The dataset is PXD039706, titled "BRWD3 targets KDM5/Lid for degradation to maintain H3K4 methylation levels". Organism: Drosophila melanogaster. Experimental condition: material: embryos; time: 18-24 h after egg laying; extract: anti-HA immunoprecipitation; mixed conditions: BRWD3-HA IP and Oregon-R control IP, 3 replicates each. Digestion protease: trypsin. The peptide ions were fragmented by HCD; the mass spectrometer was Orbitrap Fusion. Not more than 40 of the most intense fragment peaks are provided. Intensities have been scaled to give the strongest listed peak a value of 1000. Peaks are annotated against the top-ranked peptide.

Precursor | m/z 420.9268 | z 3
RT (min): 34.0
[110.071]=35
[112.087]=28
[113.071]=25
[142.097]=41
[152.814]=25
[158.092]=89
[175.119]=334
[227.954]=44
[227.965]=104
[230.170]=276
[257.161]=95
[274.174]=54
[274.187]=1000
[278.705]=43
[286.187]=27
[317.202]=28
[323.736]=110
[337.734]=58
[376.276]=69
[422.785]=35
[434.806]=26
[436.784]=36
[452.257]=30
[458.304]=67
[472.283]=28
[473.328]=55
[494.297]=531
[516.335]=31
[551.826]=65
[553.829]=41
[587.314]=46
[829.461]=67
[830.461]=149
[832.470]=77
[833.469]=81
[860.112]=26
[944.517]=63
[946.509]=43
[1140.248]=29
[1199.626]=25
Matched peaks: y1 (175.119), y2 (274.187), y5 (587.314), b1 (317.202), b2++ (337.734), b4++ (436.784), b5++ (494.297), y1-NH3 (158.092), y2-NH3 (257.161), imm. R-NH3 (112.087), intact tag (230.170)
Best hit: [+229.1629]-SK[+229.1629]PTDVR
Probability: 0.98
Elemental formula: C49[13C]8H99N13[15N]2O16 | Calculated monoisotopic mass: 1259.7603 Da | Matched intensity: 62% | From protein: T-complex protein 1 subunit delta (CCT4, Q9VK69) | Neutral mass: 1259.759 Da | Residues whose order the peaks leave open: P3-T4